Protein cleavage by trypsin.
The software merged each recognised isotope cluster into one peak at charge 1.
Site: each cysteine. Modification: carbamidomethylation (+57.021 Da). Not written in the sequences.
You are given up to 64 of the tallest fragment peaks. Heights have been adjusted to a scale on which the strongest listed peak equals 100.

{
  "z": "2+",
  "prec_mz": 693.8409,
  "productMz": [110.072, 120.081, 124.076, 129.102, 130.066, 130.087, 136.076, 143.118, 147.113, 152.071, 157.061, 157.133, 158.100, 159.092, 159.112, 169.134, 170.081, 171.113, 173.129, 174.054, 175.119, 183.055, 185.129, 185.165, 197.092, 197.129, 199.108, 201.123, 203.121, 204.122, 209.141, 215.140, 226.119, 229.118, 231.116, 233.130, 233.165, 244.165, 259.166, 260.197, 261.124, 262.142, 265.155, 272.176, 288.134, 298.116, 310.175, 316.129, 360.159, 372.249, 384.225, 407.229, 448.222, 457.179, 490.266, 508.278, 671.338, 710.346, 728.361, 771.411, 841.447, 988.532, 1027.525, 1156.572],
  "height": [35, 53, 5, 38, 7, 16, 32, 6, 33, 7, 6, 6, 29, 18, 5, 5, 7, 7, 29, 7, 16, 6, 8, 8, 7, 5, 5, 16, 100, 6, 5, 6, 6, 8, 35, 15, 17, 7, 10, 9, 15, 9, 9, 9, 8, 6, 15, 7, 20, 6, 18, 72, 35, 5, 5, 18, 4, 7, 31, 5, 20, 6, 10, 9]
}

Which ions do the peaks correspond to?
147.11: y1 | 310.18: y2 | 407.23: y3 | 508.28: y4 | 671.34: y5 | 728.36: y6 | 841.45: y7 | 1027.53: y8 | 1156.57: y9 | 231.12: b2 | 360.16: b3 | 129.10: y1-H2O | 130.09: y1-NH3 | 490.27: y4-H2O | 710.35: y6-H2O | 203.12: a2 | 143.12: internal LG-CO | 171.11: internal LG | 199.11: internal TP | 201.12: internal VE-CO | 229.12: internal VE | 233.13: internal PY-CO | 261.12: internal PY | 288.13: internal EW-CO | 298.12: internal EW-H2O | 316.13: internal EW | 136.08: imm Y | 159.09: imm W

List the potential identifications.
MVEWLGYTPYK
Assignment confidence: confident
Not ruled out: none in contention

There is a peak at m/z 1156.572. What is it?
The identity of the m/z 1156.572 peak is y9: the last 9 residues (EWLGYTPYK), charge 1+.